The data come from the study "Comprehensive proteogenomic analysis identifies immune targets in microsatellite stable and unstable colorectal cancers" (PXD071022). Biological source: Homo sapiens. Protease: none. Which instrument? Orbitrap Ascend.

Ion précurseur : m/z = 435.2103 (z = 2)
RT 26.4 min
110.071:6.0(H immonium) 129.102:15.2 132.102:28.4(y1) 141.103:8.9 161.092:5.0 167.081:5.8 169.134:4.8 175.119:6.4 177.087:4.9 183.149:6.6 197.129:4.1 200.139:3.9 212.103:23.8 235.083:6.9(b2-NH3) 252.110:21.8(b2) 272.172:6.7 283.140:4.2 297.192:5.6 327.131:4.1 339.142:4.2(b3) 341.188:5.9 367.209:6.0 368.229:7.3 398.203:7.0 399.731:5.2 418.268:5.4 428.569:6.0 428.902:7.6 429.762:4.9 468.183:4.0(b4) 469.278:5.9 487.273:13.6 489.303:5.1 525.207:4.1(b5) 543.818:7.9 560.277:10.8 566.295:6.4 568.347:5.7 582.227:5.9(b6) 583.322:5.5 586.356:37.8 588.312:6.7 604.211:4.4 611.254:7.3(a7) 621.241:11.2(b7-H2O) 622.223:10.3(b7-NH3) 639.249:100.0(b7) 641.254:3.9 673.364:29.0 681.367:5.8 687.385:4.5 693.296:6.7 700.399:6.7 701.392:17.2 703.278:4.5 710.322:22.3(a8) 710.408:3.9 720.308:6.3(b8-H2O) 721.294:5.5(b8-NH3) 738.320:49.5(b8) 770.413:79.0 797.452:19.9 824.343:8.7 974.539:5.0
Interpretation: NHSEGGGVI (99%)
Elemental formula: C35H56N12O14 | Error: +2.5 ppm | Matched intensity: 38% | Bonds covered: 7 of 8 | Protein: WW domain-binding protein 2 (WBP2, Q969T9) | Location: 6-14 | Taxon: Homo sapiens | Precursor neutral mass: 868.406 Da